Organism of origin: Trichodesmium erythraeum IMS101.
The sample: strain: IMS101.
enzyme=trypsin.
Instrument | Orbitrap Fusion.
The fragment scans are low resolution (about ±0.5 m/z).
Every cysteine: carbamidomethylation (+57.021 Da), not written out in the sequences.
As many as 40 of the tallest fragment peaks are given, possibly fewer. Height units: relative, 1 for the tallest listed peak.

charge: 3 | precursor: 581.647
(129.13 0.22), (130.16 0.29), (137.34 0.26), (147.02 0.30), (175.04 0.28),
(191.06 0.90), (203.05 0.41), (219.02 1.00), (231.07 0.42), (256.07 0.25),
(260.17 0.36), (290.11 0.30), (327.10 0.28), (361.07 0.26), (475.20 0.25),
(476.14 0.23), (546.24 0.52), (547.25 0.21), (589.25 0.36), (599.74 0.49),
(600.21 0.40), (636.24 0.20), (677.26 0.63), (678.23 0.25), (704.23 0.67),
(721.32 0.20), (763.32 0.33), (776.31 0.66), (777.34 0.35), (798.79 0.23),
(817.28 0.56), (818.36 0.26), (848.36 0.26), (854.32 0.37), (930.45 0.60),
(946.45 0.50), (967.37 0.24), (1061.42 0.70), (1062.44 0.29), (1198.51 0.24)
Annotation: 147.02 (y1); 260.17 (y2); 475.20 (y5); 546.24 (y6); 677.26 (y7); 776.31 (y8); 946.45 (y10); 1061.42 (y11); 1198.51 (y12); 600.21 (y12²⁺); 763.32 (y16²⁺); 219.02 (b2); 290.11 (b3); 854.32 (b9); 967.37 (b10); 191.06 (a2); 798.79 (b17²⁺ or y17²⁺); 547.25 (y6 M+1); 777.34 (y8 M+1); 1062.44 (y11 M+1)
Likeliest peptide: FAALAAHDGIVMASGALK
Confidence in the match: 99%
PTMs: none | Monoisotopic mass: 1741.9185 Da | Share of listed intensity explained: 56% | Cleavages seen: 12 of 17 | Organism: Trichodesmium erythraeum | Observed mass: 1741.919 Da